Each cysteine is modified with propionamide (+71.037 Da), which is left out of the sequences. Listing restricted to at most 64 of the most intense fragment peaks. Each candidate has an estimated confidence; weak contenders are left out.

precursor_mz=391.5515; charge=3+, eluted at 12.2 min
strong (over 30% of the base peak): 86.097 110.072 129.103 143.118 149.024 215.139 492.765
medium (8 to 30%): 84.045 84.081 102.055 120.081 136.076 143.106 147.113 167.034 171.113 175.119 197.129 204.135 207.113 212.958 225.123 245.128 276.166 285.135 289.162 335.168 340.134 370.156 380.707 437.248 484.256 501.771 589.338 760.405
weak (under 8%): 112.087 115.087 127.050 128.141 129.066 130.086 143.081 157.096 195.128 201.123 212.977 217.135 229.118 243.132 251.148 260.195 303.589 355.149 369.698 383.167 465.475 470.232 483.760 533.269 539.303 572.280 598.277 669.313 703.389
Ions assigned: 84.045 -> imm. E-18, 84.081 -> imm. K-17, 86.097 -> imm. L/I, 102.055 -> imm. E, 112.087 -> imm. R-17, 129.103 -> y1-18, 130.086 -> y1-17, 143.118 -> a2, 147.113 -> y1, 171.113 -> b2, 380.707 -> y7(2+), 437.248 -> y8(2+), 492.765 -> y9-18(2+), 501.771 -> y9(2+), 589.338 -> y5, 703.389 -> y6, 760.405 -> y7
Shortlist: {"AVELGNGQTRK": 0.99}
PTMs: none
Chemical formula: C48H85N17O17
Calculated monoisotopic mass: 1171.6309 Da
Mass error: +1.5 ppm
Matched intensity: 46%
Backbone bonds with an ion: 6 of 10
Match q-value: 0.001
Organism: Bos taurus
Measured neutral mass: 1171.633 Da
Order not shown by the fragments: A1-V2, G7-R10

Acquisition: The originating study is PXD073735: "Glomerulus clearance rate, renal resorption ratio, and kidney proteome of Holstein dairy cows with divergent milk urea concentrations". Sample: Bos taurus. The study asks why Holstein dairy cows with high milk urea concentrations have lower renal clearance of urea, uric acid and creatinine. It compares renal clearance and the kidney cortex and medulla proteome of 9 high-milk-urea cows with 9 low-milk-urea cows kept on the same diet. Digested with trypsin. Tandem mass spectra were obtained on Q Exactive HF.